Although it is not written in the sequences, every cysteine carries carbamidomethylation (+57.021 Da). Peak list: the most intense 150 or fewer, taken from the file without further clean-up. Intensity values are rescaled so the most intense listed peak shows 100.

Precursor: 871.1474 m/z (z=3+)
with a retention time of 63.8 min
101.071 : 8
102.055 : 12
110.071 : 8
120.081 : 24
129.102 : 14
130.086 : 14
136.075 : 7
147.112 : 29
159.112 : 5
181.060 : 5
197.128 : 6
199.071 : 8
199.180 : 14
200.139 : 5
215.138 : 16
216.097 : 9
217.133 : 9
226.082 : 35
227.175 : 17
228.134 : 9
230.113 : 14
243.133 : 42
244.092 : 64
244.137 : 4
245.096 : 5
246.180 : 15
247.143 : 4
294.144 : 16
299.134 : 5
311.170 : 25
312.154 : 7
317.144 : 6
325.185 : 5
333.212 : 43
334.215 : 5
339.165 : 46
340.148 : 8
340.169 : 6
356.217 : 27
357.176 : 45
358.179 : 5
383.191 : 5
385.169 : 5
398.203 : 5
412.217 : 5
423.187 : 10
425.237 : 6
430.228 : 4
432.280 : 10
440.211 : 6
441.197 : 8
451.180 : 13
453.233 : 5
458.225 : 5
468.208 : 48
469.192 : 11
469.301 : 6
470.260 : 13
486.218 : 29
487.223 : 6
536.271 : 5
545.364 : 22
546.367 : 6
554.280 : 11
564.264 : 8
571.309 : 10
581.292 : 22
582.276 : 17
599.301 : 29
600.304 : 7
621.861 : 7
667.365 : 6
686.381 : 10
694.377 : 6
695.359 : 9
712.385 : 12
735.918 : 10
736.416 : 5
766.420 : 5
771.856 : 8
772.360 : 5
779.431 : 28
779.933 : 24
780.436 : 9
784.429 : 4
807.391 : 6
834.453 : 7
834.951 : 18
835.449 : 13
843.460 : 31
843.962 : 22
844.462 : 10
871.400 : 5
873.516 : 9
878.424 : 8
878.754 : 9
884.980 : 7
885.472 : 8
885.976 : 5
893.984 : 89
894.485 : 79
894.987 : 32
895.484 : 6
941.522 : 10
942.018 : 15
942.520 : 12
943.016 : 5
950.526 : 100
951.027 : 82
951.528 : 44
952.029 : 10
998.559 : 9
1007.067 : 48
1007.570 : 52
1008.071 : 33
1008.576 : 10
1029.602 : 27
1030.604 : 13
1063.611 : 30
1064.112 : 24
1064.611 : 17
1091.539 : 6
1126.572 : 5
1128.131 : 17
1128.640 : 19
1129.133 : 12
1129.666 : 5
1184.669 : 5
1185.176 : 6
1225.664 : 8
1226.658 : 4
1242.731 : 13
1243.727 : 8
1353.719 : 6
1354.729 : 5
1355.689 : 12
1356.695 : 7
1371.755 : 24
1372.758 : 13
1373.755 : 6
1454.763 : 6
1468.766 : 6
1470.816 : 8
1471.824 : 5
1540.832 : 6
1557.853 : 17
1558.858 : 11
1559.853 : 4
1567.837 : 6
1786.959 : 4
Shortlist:
1. ENLELILTQSVENVGVRGDLVSVK: 99%
Chemical formula: C113H195N31O39 | Monoisotopic mass: 2610.4228 Da | Bonds covered: 18 of 23 | From protein: Large ribosomal subunit protein bL9m (MRPL9, Q9BYD2) | Protein positions: 92-115 | Order not fixed by the main ion series: E1-N2, N13-V14, G15-V16, R17-D19
Peak identities:
  147.112 y1
  246.180 y2
  333.212 y3
  432.280 y4
  545.364 y5
  873.516 y8
  1029.602 y10
  621.861 y12^2
  1371.755 y13
  686.381 y13^2
  1470.816 y14
  735.918 y14^2
  1557.853 y15
  779.431 y15^2
  843.460 y16^2
  1786.959 y17
  893.984 y17^2
  950.526 y18^2
  1007.067 y19^2
  1063.611 y20^2
  1128.131 y21^2
  1184.669 y22^2
  244.092 b2
  357.176 b3
  486.218 b4
  599.301 b5
  712.385 b6
  129.102 y1-H2O
  130.086 y1-NH3
  1540.832 y15-NH3
  834.453 y16-H2O^2
  834.951 y16-NH3^2
  884.980 y17-H2O^2
  941.522 y18-H2O^2
  942.018 y18-NH3^2
  998.559 y19-NH3^2
  226.082 b2-H2O
  339.165 b3-H2O
  340.148 b3-NH3
  468.208 b4-H2O
  469.192 b4-NH3
  581.292 b5-H2O
  582.276 b5-NH3
  694.377 b6-H2O
  695.359 b6-NH3
  102.055 a1
  216.097 a2
  458.225 a4
  571.309 a5
  197.128 internal LT-H2O
  199.180 internal LI-CO
  200.139 internal NL-CO
  215.138 internal LT
  227.175 internal LI
  228.134 internal NL
  230.113 internal TQ
  243.133 internal LE
  299.134 internal TQS-H2O
  317.144 internal TQS
  356.217 internal LEL
  430.228 internal LTQS
  469.301 internal LELI
  470.260 internal NLEL
  101.071 immonium Q
  244.137 internal LE iso1
  245.096 b2 iso1
  334.215 y3 iso1
  340.169 b3-H2O iso1
  358.179 b3 iso1
  487.223 b4 iso1
  546.367 y5 iso1
  600.304 b5 iso1
  736.416 y14^2 iso1
  779.933 y15^2 iso1
  780.436 y15^2 iso2
  835.449 y16-NH3^2 iso1
  843.962 y16^2 iso1
  844.462 y16^2 iso2
  894.485 y17^2 iso1
  894.987 y17^2 iso2
  895.484 y17^2 iso3
  942.520 y18-NH3^2 iso1
  943.016 y18-NH3^2 iso2
  951.027 y18^2 iso1
  951.528 y18^2 iso2
  952.029 y18^2 iso3
  1007.570 y19^2 iso1
  1008.071 y19^2 iso2
  1008.576 y19^2 iso3
  1030.604 y10 iso1
  1064.112 y20^2 iso1
  1064.611 y20^2 iso2
  1128.640 y21^2 iso1
  1129.133 y21^2 iso2
  1185.176 y22^2 iso1
  1372.758 y13 iso1
  1373.755 y13 iso2
  1471.824 y14 iso1
  1558.858 y15 iso1
  1559.853 y15 iso2

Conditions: Organism of origin: Homo sapiens. Experimental condition: strain: HEK293; material: cells; extract: total proteome; method: SILAC labelling; fraction: 02. The proteins had been digested by trypsin. Fragmentation: HCD.